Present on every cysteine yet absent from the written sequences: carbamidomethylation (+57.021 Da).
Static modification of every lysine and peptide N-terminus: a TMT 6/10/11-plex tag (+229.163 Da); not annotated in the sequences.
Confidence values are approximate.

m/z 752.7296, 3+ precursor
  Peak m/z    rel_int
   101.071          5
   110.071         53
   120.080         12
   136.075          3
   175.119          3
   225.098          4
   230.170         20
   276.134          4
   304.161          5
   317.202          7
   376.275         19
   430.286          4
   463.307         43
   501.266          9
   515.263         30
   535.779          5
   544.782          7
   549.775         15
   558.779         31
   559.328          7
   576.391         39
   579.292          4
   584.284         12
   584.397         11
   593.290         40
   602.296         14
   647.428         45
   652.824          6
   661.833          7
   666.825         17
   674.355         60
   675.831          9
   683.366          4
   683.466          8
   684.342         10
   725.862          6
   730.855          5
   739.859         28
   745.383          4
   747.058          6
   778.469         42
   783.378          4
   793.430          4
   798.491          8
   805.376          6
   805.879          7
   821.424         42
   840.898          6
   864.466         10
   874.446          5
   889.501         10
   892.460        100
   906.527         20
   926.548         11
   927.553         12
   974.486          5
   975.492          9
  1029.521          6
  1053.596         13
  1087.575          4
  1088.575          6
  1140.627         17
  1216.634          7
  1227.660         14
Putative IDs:
1) SIEDFAHSSFQMALSK, probability 99%
Modifications: only the fixed ones; Calculated mass: 2255.1662 Da; Intensity explained: 83%; Cleavages seen: 15 of 15; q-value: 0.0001; Source protein: Isocitrate dehydrogenase [NADP] (IDH1, A0ABI7YFB6); Protein's organism: Felis catus
Ions assigned: 376.275 y1 | 463.307 y2 | 576.391 y3 | 647.428 y4 | 778.469 y5 | 906.527 y6 | 1053.596 y7 | 1140.627 y8 | 1227.660 y9 | 317.202 b1 | 430.286 b2 | 559.328 b3 | 674.355 b4 | 821.424 b5 | 892.460 b6 | 1029.521 b7 | 515.263 b7++ | 558.779 b8++ | 602.296 b9++ | 675.831 b10++ | 739.859 b11++ | 805.376 b12++ | 840.898 b13++ | 889.501 y6-NH3 | 874.446 b6-H2O | 549.775 b8-H2O++ | 593.290 b9-H2O++ | 666.825 b10-H2O++ | 730.855 b11-H2O++ | 793.430 a5 | 864.466 a6 | 747.058 prec-NH3+++ | 225.098 internal-HS | 276.134 internal-FQ | 101.071 imm(Q) | 110.071 imm(H) | 120.080 imm(F) | 230.170 intact tag | 805.879 b12++ isotope
Apparently also in the isolation window: IIGAVDQIQLTQAQLEER, 3+, precursor 752.09. Ions: 175.119 y1 | 304.161 y2 | 584.397 b4 | 683.466 b5 | 745.383 y6 | 798.491 b6 | 926.548 b7 | 974.486 y8 | 1087.575 y9

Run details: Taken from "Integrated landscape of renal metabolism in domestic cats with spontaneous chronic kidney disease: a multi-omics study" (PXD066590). The sample material stems from Felis catus. The sample: material: kidney medulla. Proteins were cut into peptides with trypsin. Acquired on Orbitrap Fusion Lumos.